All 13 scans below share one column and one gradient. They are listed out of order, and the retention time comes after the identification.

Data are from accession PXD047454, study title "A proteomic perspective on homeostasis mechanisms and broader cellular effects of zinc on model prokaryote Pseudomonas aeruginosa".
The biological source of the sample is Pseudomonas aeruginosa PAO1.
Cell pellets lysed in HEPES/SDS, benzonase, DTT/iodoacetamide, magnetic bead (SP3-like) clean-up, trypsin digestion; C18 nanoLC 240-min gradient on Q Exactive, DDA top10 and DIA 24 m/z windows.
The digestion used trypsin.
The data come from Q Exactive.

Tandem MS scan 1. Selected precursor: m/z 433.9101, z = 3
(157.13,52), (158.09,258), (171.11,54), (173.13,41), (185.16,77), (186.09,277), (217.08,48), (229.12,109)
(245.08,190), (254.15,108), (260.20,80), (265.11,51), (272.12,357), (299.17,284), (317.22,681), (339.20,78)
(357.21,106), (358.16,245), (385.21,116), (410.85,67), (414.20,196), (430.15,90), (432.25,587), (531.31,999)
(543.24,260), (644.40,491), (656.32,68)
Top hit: NALDELIVDGIK
Confidence in the match: 0.99
Other contenders: none in contention
Ions assigned: y2 (260.20), y3 (317.22), y4 (432.25), y5 (531.31), y6 (644.40), b2 (186.09), b3 (299.17), b4 (414.20), b5 (543.24), b6 (656.32), a2 (158.09), int. GI (171.11), int. DE-CO (217.08), int. LD (229.12), int. DE (245.08), int. VDG (272.12), int. LDE (358.16), int. IVDG (385.21)
tR = 168.0 min

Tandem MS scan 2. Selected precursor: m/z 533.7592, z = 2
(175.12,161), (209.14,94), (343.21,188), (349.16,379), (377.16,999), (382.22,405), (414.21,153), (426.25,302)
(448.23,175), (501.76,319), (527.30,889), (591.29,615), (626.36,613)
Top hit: (-17.03)-QQHVTM(+15.99)PAR
Confidence in the match: 0.99
Other contenders: none in contention
Ions assigned: y1 (175.12), y3 (343.21), y5 (591.29), y7++ (414.21), b3 (377.16), y4-CH4SO (426.25), y5-CH4SO (527.30), y6-CH4SO (626.36), y7-CH4SO++ (382.22), a3 (349.16), p-CH4SO++ (501.76)
tR = 20.1 min

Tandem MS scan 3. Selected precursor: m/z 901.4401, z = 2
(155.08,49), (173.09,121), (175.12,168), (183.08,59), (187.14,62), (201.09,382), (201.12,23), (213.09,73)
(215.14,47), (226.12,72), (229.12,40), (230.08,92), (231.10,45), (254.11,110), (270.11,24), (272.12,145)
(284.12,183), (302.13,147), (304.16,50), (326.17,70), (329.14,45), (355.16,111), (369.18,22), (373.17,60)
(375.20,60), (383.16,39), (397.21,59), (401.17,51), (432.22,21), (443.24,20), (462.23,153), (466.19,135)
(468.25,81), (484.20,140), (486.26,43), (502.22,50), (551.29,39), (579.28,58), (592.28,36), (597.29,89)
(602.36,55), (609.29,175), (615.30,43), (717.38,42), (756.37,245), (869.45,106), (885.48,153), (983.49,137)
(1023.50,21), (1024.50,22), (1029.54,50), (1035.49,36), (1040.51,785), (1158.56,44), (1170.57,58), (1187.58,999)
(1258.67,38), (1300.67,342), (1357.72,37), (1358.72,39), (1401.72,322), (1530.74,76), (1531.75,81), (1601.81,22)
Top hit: EAAETLFGNLFFSAER
Confidence in the match: 0.99
Other contenders: none in contention
Ions assigned: y1 (175.12), y2 (304.16), y3 (375.20), y4 (462.23), y5 (609.29), y6 (756.37), y7 (869.45), y8 (983.49), y9 (1040.51), y10 (1187.58), y11 (1300.67), y12 (1401.72), y13 (1530.74), y14 (1601.81), b2 (201.09), b3 (272.12), b4 (401.17), b5 (502.22), b6 (615.30), y5-NH3 (592.28), y9-NH3 (1023.50), y10-NH3 (1170.57), b2-H2O (183.08), b3-H2O (254.11), b4-H2O (383.16), b5-H2O (484.20), b6-H2O (597.29), a2 (173.09), a4 (373.17), int. TL-CO (187.14), int. ET-H2O (213.09), int. TL (215.14), int. ET (231.10), int. AET-H2O (284.12), int. AET (302.13), int. LFGN (432.22), y9-NH3 isotope (1024.50), y13 isotope (1531.75)
tR = 195.8 min

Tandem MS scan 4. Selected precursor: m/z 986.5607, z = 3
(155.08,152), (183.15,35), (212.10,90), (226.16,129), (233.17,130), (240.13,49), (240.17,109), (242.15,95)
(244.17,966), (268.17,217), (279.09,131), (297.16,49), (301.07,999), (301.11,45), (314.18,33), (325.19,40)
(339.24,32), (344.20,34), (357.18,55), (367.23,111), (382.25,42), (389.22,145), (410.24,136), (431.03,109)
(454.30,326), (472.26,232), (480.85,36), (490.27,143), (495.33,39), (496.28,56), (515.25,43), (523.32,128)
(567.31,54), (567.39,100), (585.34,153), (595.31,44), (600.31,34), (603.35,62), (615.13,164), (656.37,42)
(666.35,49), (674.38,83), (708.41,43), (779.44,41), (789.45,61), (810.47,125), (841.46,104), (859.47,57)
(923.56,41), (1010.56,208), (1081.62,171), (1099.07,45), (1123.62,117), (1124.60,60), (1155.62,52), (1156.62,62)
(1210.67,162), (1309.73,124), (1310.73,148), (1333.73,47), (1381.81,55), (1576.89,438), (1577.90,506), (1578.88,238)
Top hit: FIQTIAGQPAAGLLPGIVEASLNELPIPK
Confidence in the match: 0.99
Other contenders: none in contention
Ions assigned: y2 (244.17), y4 (454.30), y5 (567.39), y7 (810.47), y8 (923.56), y10 (1081.62), y11 (1210.67), y12 (1309.73), y15 (1576.89), b3 (389.22), b4 (490.27), b5 (603.35), b6 (674.38), b8 (859.47), b12 (1155.62), b14 (1381.81), y2-H2O (226.16), y3-H2O (339.24), b4-H2O (472.26), b5-H2O (585.34), b6-H2O (656.37), b8-H2O (841.46), a2 (233.17), int. PG (155.08), int. PAA (240.13), int. IQ (242.15), int. LPG (268.17), int. QPA (297.16), int. LNE (357.18), int. PGIV (367.23), int. PAAGL (410.24), int. PGIVE (496.28), int. PAAGLL (523.32), int. PGIVEA (567.31), b12 isotope (1156.62), y12 isotope (1310.73), y15 isotope (1577.90)
tR = 208.2 min

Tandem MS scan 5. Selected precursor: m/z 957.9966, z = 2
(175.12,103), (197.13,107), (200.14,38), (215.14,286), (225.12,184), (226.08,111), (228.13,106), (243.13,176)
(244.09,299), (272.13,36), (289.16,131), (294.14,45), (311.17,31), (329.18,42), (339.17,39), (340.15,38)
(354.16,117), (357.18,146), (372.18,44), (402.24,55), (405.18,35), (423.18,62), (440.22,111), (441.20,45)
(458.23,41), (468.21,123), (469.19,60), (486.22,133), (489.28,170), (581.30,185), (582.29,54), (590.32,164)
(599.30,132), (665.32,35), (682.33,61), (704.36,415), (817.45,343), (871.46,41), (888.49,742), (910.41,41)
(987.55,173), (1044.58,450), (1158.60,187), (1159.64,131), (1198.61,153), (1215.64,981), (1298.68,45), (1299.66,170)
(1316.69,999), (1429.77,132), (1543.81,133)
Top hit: ELENLTGNGVALNTSLNR
Confidence in the match: 0.99
Other contenders: none in contention
Ions assigned: y1 (175.12), y2 (289.16), y3 (402.24), y4 (489.28), y5 (590.32), y6 (704.36), y7 (817.45), y8 (888.49), y9 (987.55), y10 (1044.58), y12 (1215.64), y13 (1316.69), y14 (1429.77), y15 (1543.81), b2 (243.13), b3 (372.18), b4 (486.22), b5 (599.30), y2-NH3 (272.13), y8-NH3 (871.46), y12-NH3 (1198.61), y13-H2O (1298.68), y13-NH3 (1299.66), b2-H2O (225.12), b3-H2O (354.16), b4-H2O (468.21), b4-NH3 (469.19), b5-H2O (581.30), b6-H2O (682.33), a2 (215.14), a4 (458.23), int. NL-CO (200.14), int. EN-H2O (226.08), int. NL (228.13), int. EN (244.09), int. NLT (329.18), int. LEN-H2O (339.17), int. LEN (357.18)
tR = 121.6 min

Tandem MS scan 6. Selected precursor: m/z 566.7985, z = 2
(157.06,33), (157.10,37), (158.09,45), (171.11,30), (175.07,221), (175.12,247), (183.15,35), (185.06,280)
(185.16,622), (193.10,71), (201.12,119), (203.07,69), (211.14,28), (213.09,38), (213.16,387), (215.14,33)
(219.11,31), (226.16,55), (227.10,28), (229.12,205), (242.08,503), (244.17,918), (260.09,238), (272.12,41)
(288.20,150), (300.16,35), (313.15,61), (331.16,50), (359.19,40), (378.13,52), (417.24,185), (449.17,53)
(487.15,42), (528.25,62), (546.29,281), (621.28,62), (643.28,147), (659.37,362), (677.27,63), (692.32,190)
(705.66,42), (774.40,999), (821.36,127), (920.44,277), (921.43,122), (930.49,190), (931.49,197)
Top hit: IVVEAFDDPK
Confidence in the match: 0.99
Other contenders: none in contention
Ions assigned: y2 (244.17), y3 (359.19), y5 (621.28), y6 (692.32), y7 (821.36), y8 (920.44), b2 (213.16), b6 (659.37), b7 (774.40), y2-H2O (226.16), a2 (185.16), int. VE-CO (201.12), int. DP (213.09), int. AF (219.11), int. VE (229.12), int. VEA (300.16), int. FDD (378.13), int. AFDD (449.17)
Another precursor seems to contribute: DSGVDLEEIR, 2+, precursor 566.78. Ions: y1 (175.12), b2 (203.07), b3 (260.09), y2 (288.20), y3 (417.24), y4 (546.29), y8 (930.49)
tR = 95.1 min

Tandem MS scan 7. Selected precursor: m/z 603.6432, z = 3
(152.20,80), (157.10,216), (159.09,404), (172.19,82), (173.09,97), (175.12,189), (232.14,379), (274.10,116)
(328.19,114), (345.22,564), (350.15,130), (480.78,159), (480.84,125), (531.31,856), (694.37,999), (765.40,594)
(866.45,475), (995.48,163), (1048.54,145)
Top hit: GVVGDTLTAETAYWIGR
Confidence in the match: 0.99
Other contenders: none in contention
Ions assigned: y1 (175.12), y2 (232.14), y3 (345.22), y4 (531.31), y5 (694.37), y6 (765.40), y7 (866.45), y8 (995.48), b2 (157.10), y3-NH3 (328.19), int. TA (173.09), int. GDT (274.10), int. YW (350.15), W immonium (159.09)
tR = 180.0 min

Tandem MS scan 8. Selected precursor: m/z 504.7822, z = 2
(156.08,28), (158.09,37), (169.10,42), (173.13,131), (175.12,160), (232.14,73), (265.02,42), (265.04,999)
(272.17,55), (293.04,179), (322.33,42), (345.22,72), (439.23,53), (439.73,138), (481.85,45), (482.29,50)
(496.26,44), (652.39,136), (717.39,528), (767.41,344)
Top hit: IQDGLHIGR
Confidence in the match: 0.99
Other contenders: none in contention
Ions assigned: y1 (175.12), y2 (232.14), y3 (345.22), y4 (482.29), y6 (652.39), y7 (767.41), y1-NH3 (158.09), y8-H2O++ (439.23), y8-NH3++ (439.73)
tR = 61.1 min

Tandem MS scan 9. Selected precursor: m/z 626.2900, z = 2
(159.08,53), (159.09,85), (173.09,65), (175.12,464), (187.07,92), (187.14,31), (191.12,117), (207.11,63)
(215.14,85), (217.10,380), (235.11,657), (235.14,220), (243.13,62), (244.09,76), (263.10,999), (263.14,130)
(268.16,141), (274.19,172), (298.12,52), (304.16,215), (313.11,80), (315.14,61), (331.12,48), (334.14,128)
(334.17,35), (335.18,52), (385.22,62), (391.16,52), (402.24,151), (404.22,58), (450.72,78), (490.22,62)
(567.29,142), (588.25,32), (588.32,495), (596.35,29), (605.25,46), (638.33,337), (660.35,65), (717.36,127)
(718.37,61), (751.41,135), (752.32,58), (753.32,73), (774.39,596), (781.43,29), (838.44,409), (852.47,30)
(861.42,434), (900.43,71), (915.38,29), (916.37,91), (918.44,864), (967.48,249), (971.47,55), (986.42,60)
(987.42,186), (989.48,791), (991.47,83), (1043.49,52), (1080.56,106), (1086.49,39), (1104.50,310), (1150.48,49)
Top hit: FDAGSGEWQVR
Confidence in the match: 0.99
Other contenders: none in contention
Ions assigned: y1 (175.12), y2 (274.19), y3 (402.24), y4 (588.32), y5 (717.36), y6 (774.39), y7 (861.42), y8 (918.44), y9 (989.48), y10 (1104.50), b2 (263.10), b3 (334.14), b4 (391.16), y3-NH3 (385.22), y8-H2O (900.43), y8-H2O++ (450.72), y9-H2O (971.47), y10-H2O (1086.49), a2 (235.11), int. DA-CO (159.08), int. DA (187.07), int. DAG (244.09), int. WQ (315.14), int. DAGS (331.12), W immonium (159.09)
Another precursor seems to contribute: VYAYFDADER, 2+, precursor 624.78. Ions: b2 (263.14), y2 (304.16), b3 (334.17), y4 (490.22), y5 (605.25), y6 (752.32), y7 (915.38), y8 (986.42)
tR = 96.6 min

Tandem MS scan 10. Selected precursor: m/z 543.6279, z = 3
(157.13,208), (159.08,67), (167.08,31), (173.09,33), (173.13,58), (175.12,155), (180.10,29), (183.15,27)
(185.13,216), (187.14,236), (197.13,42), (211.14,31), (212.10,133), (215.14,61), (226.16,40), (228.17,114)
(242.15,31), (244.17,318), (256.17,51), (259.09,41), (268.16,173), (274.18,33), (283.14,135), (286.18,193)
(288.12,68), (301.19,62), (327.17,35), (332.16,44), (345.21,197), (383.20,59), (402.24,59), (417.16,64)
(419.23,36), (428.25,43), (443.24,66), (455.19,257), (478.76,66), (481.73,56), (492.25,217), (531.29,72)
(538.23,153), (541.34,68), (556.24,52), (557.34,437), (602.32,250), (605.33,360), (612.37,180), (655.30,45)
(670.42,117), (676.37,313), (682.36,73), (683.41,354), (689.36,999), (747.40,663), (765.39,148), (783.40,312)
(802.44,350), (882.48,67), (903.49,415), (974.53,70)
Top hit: VKPNAGDTVAAIM(+15.99)TPK
Confidence in the match: 0.99
Other contenders: none in contention
Ions assigned: y2 (244.17), y3 (345.21), y4 (492.25), y5 (605.33), y6 (676.37), y7 (747.40), b2 (228.17), b8 (783.40), b9 (882.48), y2-H2O (226.16), y4-CH4SO (428.25), y5-CH4SO (541.34), y6-CH4SO (612.37), y7-CH4SO (683.41), b2-NH3 (211.14), b8-H2O (765.39), b8-H2O++ (383.20), int. VAA (242.15), int. AAI (256.17), int. PNA (283.14), int. AIM(+15.99) (332.16), int. PNAGD (455.19), int. PNAGDT (556.24)
Another precursor seems to contribute: LATLSAEQVR, 2+, precursor 544.31. Ions: y1 (175.12), b2 (185.13), y2 (274.18), b3 (286.18), y3 (402.24), y4 (531.29), y5 (602.32), y6 (689.36), y7 (802.44), y8 (903.49), y9 (974.53)
tR = 67.7 min

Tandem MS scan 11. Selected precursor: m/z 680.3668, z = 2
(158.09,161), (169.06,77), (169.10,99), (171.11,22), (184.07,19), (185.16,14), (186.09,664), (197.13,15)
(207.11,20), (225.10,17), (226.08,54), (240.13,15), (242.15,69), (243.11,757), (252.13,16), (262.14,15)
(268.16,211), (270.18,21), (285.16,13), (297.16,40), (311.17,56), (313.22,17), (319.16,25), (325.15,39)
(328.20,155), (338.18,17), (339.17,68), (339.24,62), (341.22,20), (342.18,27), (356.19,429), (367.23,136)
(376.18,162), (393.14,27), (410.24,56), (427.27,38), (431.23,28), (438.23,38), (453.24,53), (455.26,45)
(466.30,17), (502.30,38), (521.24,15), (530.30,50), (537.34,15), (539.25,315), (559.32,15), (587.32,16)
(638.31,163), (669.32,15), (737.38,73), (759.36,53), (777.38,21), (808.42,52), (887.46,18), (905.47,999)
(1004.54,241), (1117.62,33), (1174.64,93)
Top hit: NAGLVPAVVYGGDK
Confidence in the match: 0.99
Other contenders: none in contention
Ions assigned: y2 (262.14), y3 (319.16), y4 (376.18), y5 (539.25), y6 (638.31), y7 (737.38), y8 (808.42), y9 (905.47), y9++ (453.24), y10 (1004.54), y11 (1117.62), y11++ (559.32), y12 (1174.64), b2 (186.09), b3 (243.11), b4 (356.19), b5 (455.26), y5-H2O (521.24), y9-H2O (887.46), b2-NH3 (169.06), b3-H2O (225.10), b3-NH3 (226.08), b4-H2O (338.18), b4-NH3 (339.17), b5-NH3 (438.23), a2 (158.09), a4 (328.20), a5 (427.27), int. PA (169.10), int. GL (171.11), int. VP (197.13), int. AGL (242.15), int. VPA (268.16), int. GLV (270.18), int. AGLV (341.22), int. GLVP (367.23), int. YGGD (393.14), int. PAVVY (530.30), int. PAVVYG (587.32)
tR = 111.8 min

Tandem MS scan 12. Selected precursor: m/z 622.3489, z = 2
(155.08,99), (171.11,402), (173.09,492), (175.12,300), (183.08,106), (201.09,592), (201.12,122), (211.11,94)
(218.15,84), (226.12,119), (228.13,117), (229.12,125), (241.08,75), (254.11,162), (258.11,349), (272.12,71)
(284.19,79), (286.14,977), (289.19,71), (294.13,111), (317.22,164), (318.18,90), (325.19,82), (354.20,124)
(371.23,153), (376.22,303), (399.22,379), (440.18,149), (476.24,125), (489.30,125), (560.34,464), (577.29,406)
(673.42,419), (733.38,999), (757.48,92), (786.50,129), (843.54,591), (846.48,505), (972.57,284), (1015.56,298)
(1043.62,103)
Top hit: EAAEGLIALSAAK
Confidence in the match: 0.99
Other contenders: none in contention
Ions assigned: y2 (218.15), y3 (289.19), y4 (376.22), y5 (489.30), y6 (560.34), y7 (673.42), y8 (786.50), y9 (843.54), y10 (972.57), y11 (1043.62), b2 (201.09), b3 (272.12), y2-NH3 (201.12), b2-H2O (183.08), b3-H2O (254.11), b5-H2O (440.18), a2 (173.09), int. AEG (258.11), int. GLI (284.19)
Another precursor seems to contribute: GLDLIGVTGTNGK, 2+, precursor 622.85. Ions: b2 (171.11), b3 (286.14), y3 (318.18), b4 (399.22), y5 (476.24), y6 (577.29), y8 (733.38)
tR = 112.6 min

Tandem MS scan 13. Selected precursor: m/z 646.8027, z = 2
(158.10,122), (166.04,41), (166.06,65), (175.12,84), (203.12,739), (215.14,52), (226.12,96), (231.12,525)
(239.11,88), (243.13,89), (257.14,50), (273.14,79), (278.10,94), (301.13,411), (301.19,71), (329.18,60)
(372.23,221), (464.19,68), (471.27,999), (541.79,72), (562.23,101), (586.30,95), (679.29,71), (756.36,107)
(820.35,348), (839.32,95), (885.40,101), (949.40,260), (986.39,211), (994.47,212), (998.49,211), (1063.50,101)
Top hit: MVIESM(+15.99)DPQAR
Confidence in the match: 0.99
Other contenders: none in contention
Ions assigned: y1 (175.12), y4 (471.27), y5 (586.30), y8 (949.40), b2 (231.12), y8-CH4SO (885.40), y9-CH4SO (998.49), a2 (203.12), int. IE-CO (215.14), int. PQ (226.12), int. IE (243.13)
Another precursor seems to contribute: VAHFC(+57.02)SMC(+57.02)GPK, 2+, precursor 647.28. Ions: y3 (301.19), y6 (679.29), y7 (839.32), y8 (986.39)
tR = 52.5 min